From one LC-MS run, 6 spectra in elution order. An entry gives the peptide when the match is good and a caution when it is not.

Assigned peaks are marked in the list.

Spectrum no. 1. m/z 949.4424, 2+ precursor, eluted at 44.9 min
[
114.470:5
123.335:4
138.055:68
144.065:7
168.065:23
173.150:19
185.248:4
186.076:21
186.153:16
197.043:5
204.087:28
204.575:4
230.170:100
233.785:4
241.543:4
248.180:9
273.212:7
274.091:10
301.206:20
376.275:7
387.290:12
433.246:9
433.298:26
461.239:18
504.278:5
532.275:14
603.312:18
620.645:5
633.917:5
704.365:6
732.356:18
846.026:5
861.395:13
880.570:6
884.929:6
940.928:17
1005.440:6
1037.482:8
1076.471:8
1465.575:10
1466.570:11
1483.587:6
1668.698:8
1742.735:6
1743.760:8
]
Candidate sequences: none found

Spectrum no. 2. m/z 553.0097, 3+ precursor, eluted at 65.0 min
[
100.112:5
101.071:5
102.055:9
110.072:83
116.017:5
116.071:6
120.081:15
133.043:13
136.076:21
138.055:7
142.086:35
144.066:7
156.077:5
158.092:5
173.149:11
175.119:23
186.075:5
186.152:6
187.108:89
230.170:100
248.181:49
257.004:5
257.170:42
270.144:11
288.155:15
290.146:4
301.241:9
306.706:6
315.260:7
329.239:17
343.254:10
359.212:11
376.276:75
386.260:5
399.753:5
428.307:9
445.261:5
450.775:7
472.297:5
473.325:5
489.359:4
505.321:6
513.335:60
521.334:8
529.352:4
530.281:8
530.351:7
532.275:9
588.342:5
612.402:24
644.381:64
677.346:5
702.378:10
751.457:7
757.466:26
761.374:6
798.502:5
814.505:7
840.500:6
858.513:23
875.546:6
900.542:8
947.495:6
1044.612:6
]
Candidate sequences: no peptide assigned

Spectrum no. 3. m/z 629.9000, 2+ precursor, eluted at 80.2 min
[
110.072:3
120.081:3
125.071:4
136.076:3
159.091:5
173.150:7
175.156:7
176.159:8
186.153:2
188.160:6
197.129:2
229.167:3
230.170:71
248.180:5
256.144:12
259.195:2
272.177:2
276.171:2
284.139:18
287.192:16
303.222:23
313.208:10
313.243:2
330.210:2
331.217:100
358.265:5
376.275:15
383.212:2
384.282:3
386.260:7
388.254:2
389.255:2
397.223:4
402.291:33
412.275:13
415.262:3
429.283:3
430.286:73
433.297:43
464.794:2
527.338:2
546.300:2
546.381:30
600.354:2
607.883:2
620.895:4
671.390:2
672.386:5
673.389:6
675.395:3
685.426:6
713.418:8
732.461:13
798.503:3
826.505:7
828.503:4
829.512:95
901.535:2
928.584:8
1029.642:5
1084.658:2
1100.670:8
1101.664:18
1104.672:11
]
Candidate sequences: no confident match

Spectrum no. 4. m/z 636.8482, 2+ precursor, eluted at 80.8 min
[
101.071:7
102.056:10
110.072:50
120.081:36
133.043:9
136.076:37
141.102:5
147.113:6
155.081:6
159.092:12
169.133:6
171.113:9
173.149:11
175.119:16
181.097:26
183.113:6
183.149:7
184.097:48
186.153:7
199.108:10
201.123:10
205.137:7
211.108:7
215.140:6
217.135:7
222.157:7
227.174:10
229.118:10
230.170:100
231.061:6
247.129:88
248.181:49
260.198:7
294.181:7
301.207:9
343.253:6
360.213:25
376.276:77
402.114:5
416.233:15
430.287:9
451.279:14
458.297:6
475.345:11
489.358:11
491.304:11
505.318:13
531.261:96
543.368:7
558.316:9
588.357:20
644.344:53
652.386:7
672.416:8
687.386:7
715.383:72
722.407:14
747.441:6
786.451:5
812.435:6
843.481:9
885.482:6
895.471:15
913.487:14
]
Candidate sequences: unknown
Part of the spectrum fits: [+229.1629]-TVLENGPFVSC[+57.0215]VK[+229.1629] (3+, m/z 636.69): y1 376.276, b2 430.287, y2 475.345, b3 543.368, b4 672.416, y4 722.407, b5 786.451, b6 843.481

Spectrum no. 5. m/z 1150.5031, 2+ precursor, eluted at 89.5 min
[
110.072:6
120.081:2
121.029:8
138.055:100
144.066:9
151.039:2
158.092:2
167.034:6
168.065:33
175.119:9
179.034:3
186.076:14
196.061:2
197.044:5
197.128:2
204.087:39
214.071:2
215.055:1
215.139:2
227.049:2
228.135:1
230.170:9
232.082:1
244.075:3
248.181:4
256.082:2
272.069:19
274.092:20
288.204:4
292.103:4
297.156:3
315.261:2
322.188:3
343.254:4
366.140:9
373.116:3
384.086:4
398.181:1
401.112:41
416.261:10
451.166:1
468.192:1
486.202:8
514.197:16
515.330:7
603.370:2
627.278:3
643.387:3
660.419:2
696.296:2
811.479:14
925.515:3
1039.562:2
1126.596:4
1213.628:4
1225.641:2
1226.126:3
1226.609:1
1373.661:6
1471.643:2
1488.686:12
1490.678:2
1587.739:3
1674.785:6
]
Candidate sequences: no confident match

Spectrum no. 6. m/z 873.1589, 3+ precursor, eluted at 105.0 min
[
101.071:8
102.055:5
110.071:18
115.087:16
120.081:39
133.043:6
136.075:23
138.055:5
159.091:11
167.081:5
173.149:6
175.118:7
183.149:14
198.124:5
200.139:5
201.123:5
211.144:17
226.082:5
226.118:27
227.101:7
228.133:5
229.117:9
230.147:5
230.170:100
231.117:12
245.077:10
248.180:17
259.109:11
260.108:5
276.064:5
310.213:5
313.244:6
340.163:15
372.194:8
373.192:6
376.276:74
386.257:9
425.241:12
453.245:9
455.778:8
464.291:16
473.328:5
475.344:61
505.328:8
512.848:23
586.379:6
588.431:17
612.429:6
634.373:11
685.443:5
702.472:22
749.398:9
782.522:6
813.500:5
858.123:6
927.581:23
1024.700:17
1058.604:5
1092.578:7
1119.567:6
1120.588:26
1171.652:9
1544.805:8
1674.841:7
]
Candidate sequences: not identified

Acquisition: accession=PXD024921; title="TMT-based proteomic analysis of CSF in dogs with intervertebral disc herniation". The analysed material came from Canis lupus familiaris. CSF proteins (35 µg) reduced, alkylated, acetone-precipitated, trypsin-digested, TMT 10-plex labelled with pooled internal standard (131); nano-LC on 50 cm PepMap C18, 120 min gradient, Q Exactive Plus positive DDA Top8. Sample details: material: cerebrospinal fluid; multiplexed groups: intervertebral disc herniation and healthy control, with pooled internal standard. Digest: trypsin. Acquired on Q Exactive Plus.